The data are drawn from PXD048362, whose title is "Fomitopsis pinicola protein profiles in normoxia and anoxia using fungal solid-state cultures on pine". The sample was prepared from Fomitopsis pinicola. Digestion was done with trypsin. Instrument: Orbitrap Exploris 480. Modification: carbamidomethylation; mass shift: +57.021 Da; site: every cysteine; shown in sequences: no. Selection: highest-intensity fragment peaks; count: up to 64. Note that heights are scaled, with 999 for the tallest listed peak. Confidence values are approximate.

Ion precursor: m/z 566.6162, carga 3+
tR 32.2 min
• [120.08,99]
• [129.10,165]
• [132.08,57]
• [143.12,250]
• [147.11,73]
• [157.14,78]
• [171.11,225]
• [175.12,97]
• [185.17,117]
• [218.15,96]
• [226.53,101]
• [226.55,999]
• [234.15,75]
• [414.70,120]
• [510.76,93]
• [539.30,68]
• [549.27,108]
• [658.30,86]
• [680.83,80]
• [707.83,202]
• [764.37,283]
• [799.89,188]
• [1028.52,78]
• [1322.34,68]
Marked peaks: [(147.11, "y1 +K"), (234.15, "y2 +S"), (658.30, "y12++"), (707.83, "y13++ +V"), (764.37, "y14++ +L"), (799.89, "y15++ +A"), (171.11, "b2 +VA"), (129.10, "y1-H2O"), (1028.52, "b9-NH3"), (680.83, "b13-NH3++"), (143.12, "a2"), (120.08, "imm(F)")]
Putative peptide: VALVERDDFSSGTSSK, probability 90%
PTMs: none
Molecular formula: C71H116N20O28
Precursor error: -0.0 ppm
Share of listed intensity explained: 47%
Cleavages seen: 6 of 15
Measured neutral mass: 1696.827 Da
Residues whose order the peaks leave open: E5-S14